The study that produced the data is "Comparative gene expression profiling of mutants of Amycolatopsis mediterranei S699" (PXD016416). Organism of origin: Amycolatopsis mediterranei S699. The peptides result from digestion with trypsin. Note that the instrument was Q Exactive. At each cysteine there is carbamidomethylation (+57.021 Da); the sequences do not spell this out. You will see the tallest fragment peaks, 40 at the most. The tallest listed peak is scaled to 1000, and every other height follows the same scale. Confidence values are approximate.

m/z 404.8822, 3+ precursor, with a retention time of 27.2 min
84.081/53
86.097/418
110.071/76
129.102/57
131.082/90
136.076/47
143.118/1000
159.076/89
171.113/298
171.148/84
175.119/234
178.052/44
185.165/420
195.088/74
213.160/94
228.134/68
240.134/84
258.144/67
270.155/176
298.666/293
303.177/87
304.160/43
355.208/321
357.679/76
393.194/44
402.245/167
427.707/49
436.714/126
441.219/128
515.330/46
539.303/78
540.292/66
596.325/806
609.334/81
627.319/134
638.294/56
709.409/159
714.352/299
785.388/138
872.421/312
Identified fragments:
86.097  immonium L/I
110.071  immonium H
131.082  int. SA-CO
143.118  a2
159.076  int. SA
171.113  b2
175.119  y1
228.134  b3
240.134  int. GLS-H2O
258.144  int. GLS
304.160  y2
357.679  y6^2+
393.194  y7^2+
427.707  y8-H2O^2+
436.714  y8^2+
441.219  y3
540.292  y4
627.319  y5
714.352  y6
785.388  y7
872.421  y8
ID: AVGLSASSVHER - high, 99%
Modifications: none
Molecular formula: C50H85N17O18
Calculated monoisotopic mass: 1211.6258 Da
Error: -0.9 ppm
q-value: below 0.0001
Protein match: Lrp/AsnC family transcriptional regulator (RAM_02580, A0A9R0NQZ2)
Location: 26-37
Taxon: Amycolatopsis mediterranei
Observed mass: 1211.625 Da
Stretches of unproven order: A1-V2